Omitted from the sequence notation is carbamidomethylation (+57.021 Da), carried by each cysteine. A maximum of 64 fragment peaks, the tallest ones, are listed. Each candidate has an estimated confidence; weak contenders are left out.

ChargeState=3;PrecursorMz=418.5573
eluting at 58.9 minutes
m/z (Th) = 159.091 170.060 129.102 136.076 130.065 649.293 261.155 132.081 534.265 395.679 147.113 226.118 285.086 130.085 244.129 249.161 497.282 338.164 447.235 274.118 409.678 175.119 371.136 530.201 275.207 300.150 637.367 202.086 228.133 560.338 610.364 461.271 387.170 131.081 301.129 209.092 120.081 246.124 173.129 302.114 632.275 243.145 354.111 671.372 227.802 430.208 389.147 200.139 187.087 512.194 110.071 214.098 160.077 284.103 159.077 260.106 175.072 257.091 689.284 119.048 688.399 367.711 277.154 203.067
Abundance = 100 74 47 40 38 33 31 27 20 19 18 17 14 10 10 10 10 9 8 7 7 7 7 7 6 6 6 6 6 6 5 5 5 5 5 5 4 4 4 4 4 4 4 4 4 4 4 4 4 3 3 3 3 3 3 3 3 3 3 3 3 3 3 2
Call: YLSAMQVADKK [90%]
Theoretical neutral mass: 1252.6486 Da
Explained intensity: 21%
Backbone bonds with an ion: 6 of 10
Source protein: Beta-catenin-like protein 1 (Ctnnbl1, Q9CWL8)
Location: 448-458
Observed mass: 1252.650 Da
Order not fixed by the main ion series: Y1-L2, S3-M5, A8-D9
Annotated peaks:
mz,ion
129.102,y1-H2O
130.085,y1-NH3
136.076,immonium Y
147.113,y1
249.161,a2
275.207,y2
277.154,b2
461.271,y4
560.338,y5
671.372,y6-NH3
688.399,y6

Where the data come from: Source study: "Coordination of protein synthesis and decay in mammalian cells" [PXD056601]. The sample was obtained from Mus musculus. Protease: trypsin. Fragment spectra were generated by HCD and measured on Orbitrap Exploris 480.